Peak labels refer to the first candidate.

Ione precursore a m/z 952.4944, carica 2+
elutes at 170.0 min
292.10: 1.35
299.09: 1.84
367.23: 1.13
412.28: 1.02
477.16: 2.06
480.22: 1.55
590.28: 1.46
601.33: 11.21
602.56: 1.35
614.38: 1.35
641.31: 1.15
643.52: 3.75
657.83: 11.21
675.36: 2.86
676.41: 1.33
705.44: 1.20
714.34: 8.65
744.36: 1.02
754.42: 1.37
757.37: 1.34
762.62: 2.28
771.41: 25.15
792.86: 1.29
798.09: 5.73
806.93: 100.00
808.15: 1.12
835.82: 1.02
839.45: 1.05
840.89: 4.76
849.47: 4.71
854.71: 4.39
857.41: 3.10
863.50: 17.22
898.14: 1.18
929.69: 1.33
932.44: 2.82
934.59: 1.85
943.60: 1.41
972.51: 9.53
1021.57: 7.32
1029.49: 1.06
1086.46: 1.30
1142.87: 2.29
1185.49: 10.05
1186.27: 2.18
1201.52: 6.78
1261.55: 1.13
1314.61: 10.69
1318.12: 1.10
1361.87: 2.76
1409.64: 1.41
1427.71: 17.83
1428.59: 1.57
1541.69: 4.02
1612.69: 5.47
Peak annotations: 292.10 -> y2, 477.16 -> y4, 601.33 -> b9++, 657.83 -> b10++, 714.34 -> b11++, 744.36 -> b4, 771.41 -> b12++, 806.93 -> b13++, 839.45 -> b5-H2O, 863.50 -> b14++, 932.44 -> y9, 972.51 -> b6, 1086.46 -> b8, 1201.52 -> b9, 1314.61 -> b10, 1409.64 -> b11-H2O, 1427.71 -> b11, 1428.59 -> b11 M+1, 1541.69 -> b12, 1612.69 -> b13
Ranked matches:
* [TMT6plex]-HLYTLDGGDIINALC[Carbamidomethyl] (confidence 99%)
Modifications: a TMT 6/10/11-plex tag on the N-terminus and carbamidomethylation on C15; Molecular formula: C81[13C]4H135N20[15N]O26S; Backbone bonds with an ion: 9 of 14; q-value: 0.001; Protein: Small ribosomal subunit protein RACK1 (RACK1, P63244); Protein positions: 226-240; Species: Homo sapiens; Neutral mass: 1902.974 Da; Order not fixed by the main ion series: H1-T4, L5-D6

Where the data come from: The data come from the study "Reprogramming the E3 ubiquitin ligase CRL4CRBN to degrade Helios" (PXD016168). The sample derives from Homo sapiens. Experimental condition: run type: fraction series; strain: Jurkat; material: cells; health: T-cell acute lymphoblastic leukemia cell line; time: 4 hours; tmt channels: vehicle (DMSO) x3, ALV1 1 µM, ALV2 1 µM; fraction: 1. Digestion of the proteins employed trypsin. The peptide ions were fragmented by CID; the mass spectrometer was Orbitrap Fusion Lumos. MS2 resolution: low (0.5 m/z tolerance).